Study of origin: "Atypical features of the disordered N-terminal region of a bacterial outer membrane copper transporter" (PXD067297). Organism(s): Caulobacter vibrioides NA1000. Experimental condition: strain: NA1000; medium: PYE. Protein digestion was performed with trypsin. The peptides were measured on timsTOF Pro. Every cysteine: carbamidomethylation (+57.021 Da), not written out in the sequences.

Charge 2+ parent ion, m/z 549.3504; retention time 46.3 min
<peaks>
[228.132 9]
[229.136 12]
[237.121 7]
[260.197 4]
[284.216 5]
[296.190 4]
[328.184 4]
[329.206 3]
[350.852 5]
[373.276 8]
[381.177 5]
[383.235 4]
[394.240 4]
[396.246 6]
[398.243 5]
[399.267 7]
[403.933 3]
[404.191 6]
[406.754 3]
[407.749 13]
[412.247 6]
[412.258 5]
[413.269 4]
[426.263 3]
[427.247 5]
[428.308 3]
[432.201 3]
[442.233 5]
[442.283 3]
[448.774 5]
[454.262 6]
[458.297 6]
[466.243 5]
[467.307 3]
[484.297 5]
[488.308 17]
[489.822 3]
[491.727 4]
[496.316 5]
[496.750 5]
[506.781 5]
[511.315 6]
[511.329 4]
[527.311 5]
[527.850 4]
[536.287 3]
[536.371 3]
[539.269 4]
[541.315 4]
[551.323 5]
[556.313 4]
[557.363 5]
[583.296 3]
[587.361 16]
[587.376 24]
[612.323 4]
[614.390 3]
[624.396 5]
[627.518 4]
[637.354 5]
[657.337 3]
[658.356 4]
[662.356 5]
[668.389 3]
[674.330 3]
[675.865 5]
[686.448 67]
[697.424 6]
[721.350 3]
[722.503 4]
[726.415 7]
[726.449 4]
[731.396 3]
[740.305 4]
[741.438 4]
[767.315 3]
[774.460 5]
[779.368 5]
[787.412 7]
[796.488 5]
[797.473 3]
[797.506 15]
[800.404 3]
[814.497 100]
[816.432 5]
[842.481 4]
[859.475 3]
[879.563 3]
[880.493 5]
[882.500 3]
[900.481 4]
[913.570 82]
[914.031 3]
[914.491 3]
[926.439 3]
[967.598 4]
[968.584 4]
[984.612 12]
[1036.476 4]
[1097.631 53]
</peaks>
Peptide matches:
* IAVQVVDILK (99%)
Modifications: none
Formula: C51H92N12O14
Intensity explained: 48%
Bonds covered: 8 of 9
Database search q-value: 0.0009
From protein: Arginine--tRNA ligase (argS, B8H4W0)
Protein positions: 58-67
Precursor neutral mass: 1096.686 Da
Cleavage: one end was not made by the enzyme
Residues the ladder does not order: L9-K10
Interpreted peaks:
228.132  VQ internal
260.197  y2
328.184  VDI internal
373.276  y3
394.240  b4-H2O
407.749  y7++
412.258  b4
442.233  QVVD internal
448.774  y8-NH3++
484.297  y9-NH3++
488.308  y4
511.329  b5
587.376  y5
686.448  y6
796.488  y7-H2O
797.473  y7-NH3
814.497  y7
913.570  y8
967.598  y9-NH3
984.612  y9